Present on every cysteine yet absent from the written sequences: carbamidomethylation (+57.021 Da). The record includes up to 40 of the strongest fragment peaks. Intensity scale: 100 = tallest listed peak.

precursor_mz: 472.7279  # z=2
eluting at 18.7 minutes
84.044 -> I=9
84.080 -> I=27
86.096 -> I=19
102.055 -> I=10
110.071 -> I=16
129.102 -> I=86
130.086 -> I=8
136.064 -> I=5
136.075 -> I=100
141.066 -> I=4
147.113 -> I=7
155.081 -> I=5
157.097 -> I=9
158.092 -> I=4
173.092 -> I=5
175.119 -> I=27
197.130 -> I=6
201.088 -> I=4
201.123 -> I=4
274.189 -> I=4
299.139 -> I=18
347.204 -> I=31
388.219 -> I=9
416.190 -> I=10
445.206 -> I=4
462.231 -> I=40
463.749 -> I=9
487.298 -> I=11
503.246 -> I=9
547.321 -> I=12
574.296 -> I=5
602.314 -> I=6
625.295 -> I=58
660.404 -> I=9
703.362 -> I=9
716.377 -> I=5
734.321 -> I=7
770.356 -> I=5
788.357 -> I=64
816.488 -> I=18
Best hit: GVYYDTAR (0.99)
Molecular formula: C42H61N11O14; Calculated monoisotopic mass: 943.4399 Da; Precursor error: +1.4 ppm; Bonds covered: 5 of 7; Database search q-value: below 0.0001; Species: Toxoplasma gondii
Matched peaks: 136.08 -> immonium Y | 129.10 -> a2 | 788.36 -> y6 | 625.30 -> y5 | 462.23 -> y4 | 347.20 -> y3 | 175.12 -> y1 | 157.10 -> b2 | 155.08 -> internal TA-H2O | 173.09 -> internal TA | 445.21 -> y4-NH3 | 158.09 -> y1-NH3

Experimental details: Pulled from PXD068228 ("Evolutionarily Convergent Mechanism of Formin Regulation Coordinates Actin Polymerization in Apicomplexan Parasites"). The specimen is from Toxoplasma gondii ME49. Enzymatic digestion was performed using trypsin. The data come from Orbitrap Eclipse.